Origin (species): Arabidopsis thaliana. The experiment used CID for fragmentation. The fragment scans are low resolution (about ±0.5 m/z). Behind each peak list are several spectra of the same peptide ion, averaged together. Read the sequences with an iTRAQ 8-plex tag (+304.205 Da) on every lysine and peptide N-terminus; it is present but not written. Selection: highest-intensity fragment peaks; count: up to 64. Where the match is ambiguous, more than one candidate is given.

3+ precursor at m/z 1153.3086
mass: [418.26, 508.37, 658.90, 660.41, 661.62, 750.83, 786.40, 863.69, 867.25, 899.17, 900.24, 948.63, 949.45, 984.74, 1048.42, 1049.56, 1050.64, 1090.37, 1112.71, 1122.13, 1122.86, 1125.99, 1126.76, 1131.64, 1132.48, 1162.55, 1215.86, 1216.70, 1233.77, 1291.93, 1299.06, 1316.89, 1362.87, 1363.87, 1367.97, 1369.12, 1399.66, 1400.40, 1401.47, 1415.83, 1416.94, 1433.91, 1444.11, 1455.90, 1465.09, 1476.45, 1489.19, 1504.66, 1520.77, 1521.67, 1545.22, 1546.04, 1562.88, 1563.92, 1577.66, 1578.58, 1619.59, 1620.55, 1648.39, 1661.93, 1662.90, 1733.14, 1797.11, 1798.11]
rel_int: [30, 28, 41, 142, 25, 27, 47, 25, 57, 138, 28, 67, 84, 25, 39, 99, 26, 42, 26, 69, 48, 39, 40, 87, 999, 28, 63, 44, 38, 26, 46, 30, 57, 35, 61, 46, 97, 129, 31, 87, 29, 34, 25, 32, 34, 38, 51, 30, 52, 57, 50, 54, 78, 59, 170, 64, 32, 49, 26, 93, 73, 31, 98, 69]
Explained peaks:
- y(2)+ +GK, 508.37
- y(5)+ +ELL, 863.69
- y(9)+, 1215.86
- y(14)+, 1797.11
- y(14)++, 899.17
- y(15)++ +V, 948.63
- y(23)++, 1399.66
- y(25)++ +LE, 1520.77
- b(1)+ +L, 418.26
- b(3)+ +LE, 660.41
- b(6)+ +PYE, 1049.56
- b(7)+ +I, 1162.55
- b(8)+ +A, 1233.77
- b(10)+ +TV, 1433.91
- b(11)+ +E, 1562.88
- b(12)+ +V, 1661.93
- b(17)++, 1122.13
- b(10)-H2O+, 1415.83
- b(6)+ iso1, 1050.64
- y(9)+ iso1, 1216.70
- b(10)-H2O+ iso1, 1416.94
- b(11)+ iso1, 1563.92
- b(12)+ iso1, 1662.90
- y(14)+ iso1, 1798.11
Sequence: LLEPYEIATVEVPEAHM[Oxidation]GPVVELLGK
How sure: 99%
Alternatives: -
Mods: oxidation on M17
Monoisotopic mass: 3456.9040 Da
Bond coverage: 11 of 25
From protein: Putative elongation factor TypA-like SVR3, chloroplastic (SVR3, F4K410)
Residues: 473-498